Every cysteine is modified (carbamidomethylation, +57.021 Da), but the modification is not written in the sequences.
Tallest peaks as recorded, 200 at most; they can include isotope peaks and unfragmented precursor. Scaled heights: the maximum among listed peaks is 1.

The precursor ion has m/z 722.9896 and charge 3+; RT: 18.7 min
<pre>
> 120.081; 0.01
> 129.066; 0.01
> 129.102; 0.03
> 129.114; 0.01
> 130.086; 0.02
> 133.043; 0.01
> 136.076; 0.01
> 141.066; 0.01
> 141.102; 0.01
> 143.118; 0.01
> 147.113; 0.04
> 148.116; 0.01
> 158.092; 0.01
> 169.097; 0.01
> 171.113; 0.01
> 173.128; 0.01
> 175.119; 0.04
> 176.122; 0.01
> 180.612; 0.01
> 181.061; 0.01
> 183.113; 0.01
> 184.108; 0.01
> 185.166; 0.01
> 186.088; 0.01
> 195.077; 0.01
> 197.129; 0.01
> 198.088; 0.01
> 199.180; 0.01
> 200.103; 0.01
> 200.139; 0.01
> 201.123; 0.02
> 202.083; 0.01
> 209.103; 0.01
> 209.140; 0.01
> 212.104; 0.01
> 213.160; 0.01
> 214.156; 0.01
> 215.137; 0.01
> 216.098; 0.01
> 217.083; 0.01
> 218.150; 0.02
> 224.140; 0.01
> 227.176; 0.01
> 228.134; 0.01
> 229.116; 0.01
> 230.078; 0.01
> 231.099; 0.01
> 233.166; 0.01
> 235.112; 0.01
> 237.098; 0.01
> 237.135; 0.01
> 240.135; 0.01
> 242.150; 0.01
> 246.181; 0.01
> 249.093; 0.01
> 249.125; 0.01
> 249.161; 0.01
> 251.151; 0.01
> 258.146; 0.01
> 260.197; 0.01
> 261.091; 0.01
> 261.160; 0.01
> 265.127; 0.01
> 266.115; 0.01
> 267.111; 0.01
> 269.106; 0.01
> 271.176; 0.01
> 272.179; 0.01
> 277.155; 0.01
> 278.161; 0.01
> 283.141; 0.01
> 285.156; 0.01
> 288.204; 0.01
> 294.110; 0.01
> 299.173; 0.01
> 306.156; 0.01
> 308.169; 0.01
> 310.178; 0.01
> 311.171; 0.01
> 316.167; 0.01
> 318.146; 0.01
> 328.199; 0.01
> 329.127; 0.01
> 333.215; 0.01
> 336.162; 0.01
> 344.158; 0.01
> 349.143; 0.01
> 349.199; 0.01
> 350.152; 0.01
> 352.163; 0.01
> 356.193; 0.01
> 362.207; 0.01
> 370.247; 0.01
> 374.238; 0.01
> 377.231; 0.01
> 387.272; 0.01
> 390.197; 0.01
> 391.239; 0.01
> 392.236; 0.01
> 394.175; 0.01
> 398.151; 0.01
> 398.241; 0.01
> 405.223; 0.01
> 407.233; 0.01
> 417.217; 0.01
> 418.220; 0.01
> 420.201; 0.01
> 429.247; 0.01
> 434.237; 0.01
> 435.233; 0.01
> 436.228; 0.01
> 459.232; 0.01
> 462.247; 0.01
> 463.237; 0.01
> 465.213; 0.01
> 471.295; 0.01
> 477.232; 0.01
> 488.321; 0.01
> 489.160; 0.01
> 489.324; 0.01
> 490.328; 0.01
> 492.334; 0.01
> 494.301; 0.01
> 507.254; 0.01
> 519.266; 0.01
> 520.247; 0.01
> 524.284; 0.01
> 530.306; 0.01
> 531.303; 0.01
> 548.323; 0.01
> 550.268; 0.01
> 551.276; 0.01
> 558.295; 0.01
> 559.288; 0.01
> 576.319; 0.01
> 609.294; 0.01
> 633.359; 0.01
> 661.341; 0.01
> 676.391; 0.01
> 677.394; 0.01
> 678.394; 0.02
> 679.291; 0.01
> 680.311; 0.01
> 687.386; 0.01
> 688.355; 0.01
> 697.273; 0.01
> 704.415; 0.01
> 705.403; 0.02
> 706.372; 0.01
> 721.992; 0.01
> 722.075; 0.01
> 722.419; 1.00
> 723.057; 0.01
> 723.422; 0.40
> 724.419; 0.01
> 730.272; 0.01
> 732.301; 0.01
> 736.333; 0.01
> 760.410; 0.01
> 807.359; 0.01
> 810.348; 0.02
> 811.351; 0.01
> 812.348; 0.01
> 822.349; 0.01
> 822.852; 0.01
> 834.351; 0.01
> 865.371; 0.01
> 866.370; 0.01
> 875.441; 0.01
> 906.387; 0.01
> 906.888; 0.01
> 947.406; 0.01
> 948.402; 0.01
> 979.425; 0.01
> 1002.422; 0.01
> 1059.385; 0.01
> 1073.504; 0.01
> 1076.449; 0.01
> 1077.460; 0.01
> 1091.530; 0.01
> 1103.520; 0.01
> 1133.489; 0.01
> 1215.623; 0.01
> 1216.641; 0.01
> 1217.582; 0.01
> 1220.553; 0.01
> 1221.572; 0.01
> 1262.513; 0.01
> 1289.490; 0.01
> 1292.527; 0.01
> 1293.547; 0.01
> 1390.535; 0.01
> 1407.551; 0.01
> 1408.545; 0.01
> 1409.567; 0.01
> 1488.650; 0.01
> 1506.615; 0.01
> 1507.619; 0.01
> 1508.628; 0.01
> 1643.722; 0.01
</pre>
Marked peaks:
y1	147.113
y2	218.150
y4	463.237
y5	550.268
y7	810.348
y8	947.406
y9	1076.449
y11	1292.527
y12	1407.551
y13	1506.615
y14++	822.349
y16++	906.387
b2	129.066
b3	242.150
b4	356.193
b6	524.284
b7	661.341
b8	760.410
b9	875.441
b12	1220.553
b14	1488.650
y1-H2O	129.102
y1-NH3	130.086
y2-H2O	200.139
y2-NH3	201.123
y12-NH3	1390.535
b3-H2O	224.140
b5-H2O	435.233
b6-NH3	507.254
b11-H2O	1073.504
b19-NH3++	1002.422
a3	214.156
a4	328.199
int(NPA)	283.141
int(GIN)	285.156
int(PAH)	306.156
int(AHV)	308.169
int(HVD)	352.163
int(EHM)	398.151
int(PAHV)	405.223
int(NPAH)	420.201
y1 isotope	148.116
y5 isotope	551.276
y7 isotope	811.351
y7 2nd isotope	812.348
y14++ isotope	822.852
y16++ isotope	906.888
y8 isotope	948.402
y9 isotope	1077.460
y12 isotope	1408.545
y13 isotope	1507.619
y13 2nd isotope	1508.628
Candidates:
1. AGINPAHVDSEEHMESNMAK (confidence 0.99)
Modified residues: none
Elemental formula: C88H139N27O33S2
Calculated monoisotopic mass: 2165.9470 Da
Precursor mass error: -0.0 ppm
Explained intensity: 15%
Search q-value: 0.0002
Observed mass: 2165.947 Da
Residues the ladder does not order: A1-G2, P5-A6, S10-E11, N17-M18

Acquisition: Proteins were digested with trypsin. Instrument: Q Exactive HF; fragmentation: HCD.